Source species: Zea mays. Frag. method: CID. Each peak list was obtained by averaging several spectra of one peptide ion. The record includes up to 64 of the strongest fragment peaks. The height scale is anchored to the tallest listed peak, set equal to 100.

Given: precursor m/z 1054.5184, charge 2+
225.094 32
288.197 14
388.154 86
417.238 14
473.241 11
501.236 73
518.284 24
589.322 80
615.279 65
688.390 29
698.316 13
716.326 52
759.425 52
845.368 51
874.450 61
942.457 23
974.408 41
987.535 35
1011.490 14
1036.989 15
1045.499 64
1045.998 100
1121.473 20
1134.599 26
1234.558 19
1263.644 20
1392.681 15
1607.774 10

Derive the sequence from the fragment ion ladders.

The uncharged mass of the precursor at m/z 1054.5184 (2+) is 2107.022 Da.

In the y series, reading runs from the C-terminus and begins at water plus a proton (19.018):
y2 288.197: +269.179 = a gap, perhaps L/I + R
y3 417.238: +129.041 = E
y4 518.284: +101.046 = T
y5 589.322: +71.038 = A
y6 688.390: +99.068 = V
y7 759.425: +71.035 = A
y8 874.450: +115.025 = D
y9 987.535: +113.085 = L/I
y10 1134.599: +147.064 = F
y11 1263.644: +129.045 = E
y12 1392.681: +129.037 = E
y14 1607.774: +215.093 = a gap, perhaps N + T, or Q + S
Delta (MH+ - last y): 500.26 = an open gap

Series: b; read from: N-terminus; start: a proton (1.007):
b2 225.094: +224.087 = a gap, perhaps H + S
b3 388.154: +163.060 = Y
b4 501.236: +113.082 = L/I
b5 615.279: +114.043 = N
b6 716.326: +101.047 = T
b7 845.368: +129.042 = E
b8 974.408: +129.040 = E
b9 1121.473: +147.065 = F
b10 1234.558: +113.085 = L/I

Reading, N- to C-terminus: <gap 224.087>YLNTEEFLDAVATE<gap 269.179> (unresolved stretches are given as masses). Any L could be I.

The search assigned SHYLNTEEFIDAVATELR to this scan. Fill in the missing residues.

Gap 224.087 -> SH (224.091)
Gap 269.179 -> LR (269.185)
The whole peptide comes to 2107.022 Da, against 2107.022 measured.

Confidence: 99%
Interpreted peaks:
mz,ion
225.09,b2
288.20,y2
388.15,b3
417.24,y3
473.24,a4
501.24,b4
518.28,y4
589.32,y5
615.28,b5
688.39,y6
698.32,b6-H2O
716.33,b6
759.43,y7
845.37,b7
874.45,y8
942.46,y16^2
974.41,b8
987.54,y9
1045.50,precursor-H2O^2
1046.00,precursor-NH3^2
1121.47,b9
1134.60,y10
1234.56,b10
1263.64,y11
1392.68,y12
1607.77,y14